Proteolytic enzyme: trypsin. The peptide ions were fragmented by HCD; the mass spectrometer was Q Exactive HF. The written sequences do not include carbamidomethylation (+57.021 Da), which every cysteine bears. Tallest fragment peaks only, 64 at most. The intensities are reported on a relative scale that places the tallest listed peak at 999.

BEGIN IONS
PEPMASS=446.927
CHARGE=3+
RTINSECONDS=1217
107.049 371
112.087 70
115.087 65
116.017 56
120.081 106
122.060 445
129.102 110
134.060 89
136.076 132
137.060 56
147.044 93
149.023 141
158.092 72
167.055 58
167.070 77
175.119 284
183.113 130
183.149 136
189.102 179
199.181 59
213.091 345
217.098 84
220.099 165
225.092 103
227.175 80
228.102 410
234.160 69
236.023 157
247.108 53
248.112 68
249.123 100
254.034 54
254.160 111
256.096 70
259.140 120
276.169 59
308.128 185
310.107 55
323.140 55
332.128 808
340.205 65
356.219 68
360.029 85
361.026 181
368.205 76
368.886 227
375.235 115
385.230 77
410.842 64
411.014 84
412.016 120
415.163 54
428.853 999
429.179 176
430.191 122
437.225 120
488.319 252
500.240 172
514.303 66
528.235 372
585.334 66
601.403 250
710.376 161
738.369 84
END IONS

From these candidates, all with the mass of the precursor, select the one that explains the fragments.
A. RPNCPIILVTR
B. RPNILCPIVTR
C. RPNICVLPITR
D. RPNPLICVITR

A: RPNCPIILVTR. How many b and y ions match? 9 for A, 6 for B, 4 for C and 5 for D.

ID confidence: 99%
Peaks accounted for: 112.087 = immonium R-NH3, 158.092 = y1-NH3, 175.119 = y1, 254.160 = b2, 259.140 = y2-NH3, 276.169 = y2, 368.205 = b3, 375.235 = y3, 488.319 = y4, 500.240 = a4, 528.235 = b4, 601.403 = y5, 710.376 = a6, 738.369 = b6